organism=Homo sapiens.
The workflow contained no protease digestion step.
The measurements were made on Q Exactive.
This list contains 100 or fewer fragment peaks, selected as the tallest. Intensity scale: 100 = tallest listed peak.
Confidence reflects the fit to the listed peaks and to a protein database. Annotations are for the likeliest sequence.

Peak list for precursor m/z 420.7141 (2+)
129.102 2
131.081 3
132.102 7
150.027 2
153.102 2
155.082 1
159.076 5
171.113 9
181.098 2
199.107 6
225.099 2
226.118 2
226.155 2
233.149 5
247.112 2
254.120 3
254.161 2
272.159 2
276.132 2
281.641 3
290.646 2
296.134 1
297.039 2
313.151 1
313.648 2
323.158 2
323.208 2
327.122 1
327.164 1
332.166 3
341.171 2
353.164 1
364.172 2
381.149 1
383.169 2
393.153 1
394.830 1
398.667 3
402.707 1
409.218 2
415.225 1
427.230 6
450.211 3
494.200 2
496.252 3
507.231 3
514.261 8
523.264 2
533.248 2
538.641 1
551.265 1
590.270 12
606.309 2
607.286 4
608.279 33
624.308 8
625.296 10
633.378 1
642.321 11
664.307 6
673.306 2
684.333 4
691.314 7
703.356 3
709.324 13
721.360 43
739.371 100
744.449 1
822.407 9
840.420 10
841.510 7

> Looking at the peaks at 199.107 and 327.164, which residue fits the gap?
A residue mass of 128.059, that of glutamine (Q), matches the observed gap of 128.057.

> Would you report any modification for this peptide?
None.

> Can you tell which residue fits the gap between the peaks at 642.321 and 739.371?
Taking the difference yields 97.050, in agreement with proline (P), residue mass 97.053.

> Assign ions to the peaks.
m/z 132.102: y1
m/z 233.149: y2
m/z 427.230: y4
m/z 514.261: y5
m/z 642.321: y6
m/z 739.371: y7
m/z 199.107: b2
m/z 327.164: b3
m/z 276.132: b5(2+)
m/z 608.279: b6
m/z 709.324: b7
m/z 272.159: y3-H2O
m/z 409.218: y4-H2O
m/z 496.252: y5-H2O
m/z 624.308: y6-H2O
m/z 625.296: y6-NH3
m/z 313.151: y6-NH3(2+)
m/z 721.360: y7-H2O
m/z 181.098: b2-H2O
m/z 533.248: b5-H2O
m/z 590.270: b6-H2O
m/z 691.314: b7-H2O
m/z 171.113: a2
m/z 840.420: precursor
m/z 131.081: GT-CO internal
m/z 159.076: GT internal
m/z 225.099: SH internal
m/z 226.118: PQ internal
m/z 296.134: HGT internal
m/z 383.169: SHGT internal
m/z 450.211: PQSH internal
m/z 507.231: PQSHG internal

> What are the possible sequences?
TPQSHGTL, 0.99

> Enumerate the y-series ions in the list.
y1, y2, y4, y5, y6 and y7.

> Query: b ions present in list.
b2, b3, b5, b6 and b7.

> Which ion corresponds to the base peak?
At m/z 739.371 the ion is y7, which denotes the last 7 residues (PQSHGTL), charge 1+.

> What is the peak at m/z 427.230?
The peak at m/z 427.230 belongs to y4, i.e. the last 4 residues (HGTL), charge 1+.